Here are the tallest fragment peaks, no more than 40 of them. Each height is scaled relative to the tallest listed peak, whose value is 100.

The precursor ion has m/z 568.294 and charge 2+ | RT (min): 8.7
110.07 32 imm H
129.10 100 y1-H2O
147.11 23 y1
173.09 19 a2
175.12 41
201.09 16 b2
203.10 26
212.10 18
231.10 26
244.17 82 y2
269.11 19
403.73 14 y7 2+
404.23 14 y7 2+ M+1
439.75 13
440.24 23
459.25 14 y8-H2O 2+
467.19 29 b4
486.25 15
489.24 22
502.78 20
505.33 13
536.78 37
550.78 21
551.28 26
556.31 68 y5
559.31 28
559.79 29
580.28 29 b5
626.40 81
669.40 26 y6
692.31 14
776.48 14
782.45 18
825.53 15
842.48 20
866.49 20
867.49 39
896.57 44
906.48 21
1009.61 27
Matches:
- AEEHLPNTPK 0.99
Molecular formula: C49H78N14O17 | Intensity explained: 40% | Protein: Glutamate--tRNA ligase (gltX, A0A8S0XXG8) | Position in protein: 214-223 | Taxon: Acididesulfobacillus acetoxydans | Measured neutral mass: 1134.573 Da | Stretches of unproven order: A1-E2, P6-T8

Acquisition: Species of origin: Acididesulfobacillus acetoxydans. Sample conditions: strain: DSM 29876; material: cells; medium: anoxic basal medium with glycerol and yeast extract; time: mid-exponential phase; treatment: sulfate as electron acceptor (20 mM sulfate). Peptides were produced with trypsin as the protease. MS/MS on Orbitrap Exploris 480, fragmentation by HCD.